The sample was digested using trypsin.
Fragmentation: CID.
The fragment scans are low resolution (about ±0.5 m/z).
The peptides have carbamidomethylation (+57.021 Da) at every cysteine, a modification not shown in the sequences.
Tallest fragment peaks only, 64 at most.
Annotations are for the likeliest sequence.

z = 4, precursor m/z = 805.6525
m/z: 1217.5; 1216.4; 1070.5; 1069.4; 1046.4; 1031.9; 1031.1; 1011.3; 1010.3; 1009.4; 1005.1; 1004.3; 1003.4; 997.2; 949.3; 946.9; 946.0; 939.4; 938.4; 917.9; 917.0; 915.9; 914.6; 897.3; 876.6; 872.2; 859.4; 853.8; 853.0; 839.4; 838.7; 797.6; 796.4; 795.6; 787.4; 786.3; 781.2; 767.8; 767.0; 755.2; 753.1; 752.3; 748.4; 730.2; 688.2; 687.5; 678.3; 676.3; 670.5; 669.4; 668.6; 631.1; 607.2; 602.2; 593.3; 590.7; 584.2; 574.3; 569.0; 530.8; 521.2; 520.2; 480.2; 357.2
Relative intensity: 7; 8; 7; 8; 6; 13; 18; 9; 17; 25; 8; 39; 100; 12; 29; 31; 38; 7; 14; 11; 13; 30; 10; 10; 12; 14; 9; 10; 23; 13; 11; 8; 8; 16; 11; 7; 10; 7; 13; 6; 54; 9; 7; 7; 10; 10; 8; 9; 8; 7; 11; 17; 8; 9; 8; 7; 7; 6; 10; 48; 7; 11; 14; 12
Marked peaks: {"y4": 480.2, "y14+++": 530.8, "y5": 593.3, "y17+++": 631.1, "y6": 730.2, "y13++": 767.0, "y14++": 795.6, "y23+++": 838.7, "y15++": 853.0, "y7": 859.4, "y24+++": 872.2, "b24+++": 876.6, "y25+++": 915.9, "y17++": 946.0, "y27+++": 1003.4, "y19++": 1031.1, "b9": 1046.4, "y9": 1069.4, "b11": 1216.4, "b11 isotope": 1217.5}
Interpretation: VIYVMTHDSIGLGEDGPTHQPIEHLASFR (confidence 0.50); else VIYVMTHDSIGLGEDGPTHQPIEHIASFR (confidence 0.50)
The I/L forms fit the peaks equally well.
Observed mass: 3218.581 Da